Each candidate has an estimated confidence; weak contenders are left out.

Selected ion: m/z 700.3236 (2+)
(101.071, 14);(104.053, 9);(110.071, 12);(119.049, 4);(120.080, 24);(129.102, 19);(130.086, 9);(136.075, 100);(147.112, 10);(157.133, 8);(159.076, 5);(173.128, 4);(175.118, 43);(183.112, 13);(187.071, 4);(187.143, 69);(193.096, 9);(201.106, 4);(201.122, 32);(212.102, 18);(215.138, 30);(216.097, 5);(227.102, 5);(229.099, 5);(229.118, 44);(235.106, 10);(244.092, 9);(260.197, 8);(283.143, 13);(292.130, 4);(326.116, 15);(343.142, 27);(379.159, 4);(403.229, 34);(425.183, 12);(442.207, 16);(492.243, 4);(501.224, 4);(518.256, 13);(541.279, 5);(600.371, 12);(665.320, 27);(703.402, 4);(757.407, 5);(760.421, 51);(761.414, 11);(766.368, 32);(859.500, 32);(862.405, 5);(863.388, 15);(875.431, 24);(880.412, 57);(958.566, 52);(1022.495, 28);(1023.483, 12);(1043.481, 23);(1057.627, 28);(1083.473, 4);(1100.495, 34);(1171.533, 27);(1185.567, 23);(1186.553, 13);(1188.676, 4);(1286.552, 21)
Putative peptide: LDAGYNTFDIDR - 99%
Chemical formula: C61H90N16O22 | Monoisotopic mass: 1398.6416 Da | Precursor mass error: -6.4 ppm | Explained intensity: 47% | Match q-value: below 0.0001 | Observed mass: 1398.633 Da | Order not fixed by the main ion series: I10-D11
What each peak is: immonium Y (136.075); y7 (880.412); b2 (229.118); y1 (175.118); y3 (403.229); y9 (1100.495); y6 (766.368); a2 (201.122); y10 (1171.533); y5 (665.320); immonium F (120.080); y8 (1043.481); y11 (1286.552); y7-NH3 (863.388); y4 (518.256); internal DAG (244.092); internal NT (216.097); internal DA-CO (159.076); y7-H2O (862.405); internal AGY (292.130); internal DA (187.071); y9-NH3 (1083.473); y4-NH3 (501.224); internal YNT (379.159)

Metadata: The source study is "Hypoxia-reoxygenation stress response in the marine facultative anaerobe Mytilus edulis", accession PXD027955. The specimen is from Mytilus edulis. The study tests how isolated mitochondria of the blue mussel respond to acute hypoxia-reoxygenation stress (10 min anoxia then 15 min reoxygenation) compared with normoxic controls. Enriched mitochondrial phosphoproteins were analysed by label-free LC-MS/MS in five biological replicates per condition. Digestive gland mitochondria; Pro-Q Diamond phosphoprotein enrichment; short SDS-PAGE, in-gel reduction, alkylation, trypsin digestion, StageTip cleanup; nano-LC reversed phase ESI-MS/MS on Q Exactive Plus, label-free. Experimental condition: material: digestive gland mitochondria; extract: phosphoprotein enrichment; treatment: normoxic control. Protease: trypsin.